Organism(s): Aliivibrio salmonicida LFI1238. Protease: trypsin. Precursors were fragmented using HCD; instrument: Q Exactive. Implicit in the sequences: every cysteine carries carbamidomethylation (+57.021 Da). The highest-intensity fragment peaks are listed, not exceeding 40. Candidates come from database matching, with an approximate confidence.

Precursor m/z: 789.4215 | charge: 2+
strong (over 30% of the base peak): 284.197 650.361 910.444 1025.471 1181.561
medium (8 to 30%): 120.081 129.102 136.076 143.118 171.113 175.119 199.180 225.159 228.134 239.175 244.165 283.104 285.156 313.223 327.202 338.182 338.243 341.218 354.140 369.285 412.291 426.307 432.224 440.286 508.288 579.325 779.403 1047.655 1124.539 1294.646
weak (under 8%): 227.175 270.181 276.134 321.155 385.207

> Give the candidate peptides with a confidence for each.
LGILGVDMEAAGIYR [0.99]

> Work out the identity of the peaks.
136.076 (imm Y) | 143.118 (a2) | 171.113 (b2) | 175.119 (y1) | 199.180 (int(IL-CO)) | 227.175 (int(IL)) | 270.181 (int(LGV)) | 284.197 (b3) | 321.155 (y2-NH3) | 338.182 (y2) | 341.218 (int(GILG)) | 385.207 (int(LGVD)) | 508.288 (y4) | 579.325 (y5) | 650.361 (y6) | 779.403 (y7) | 910.444 (y8) | 1025.471 (y9) | 1124.539 (y10) | 1181.561 (y11) | 1294.646 (y12)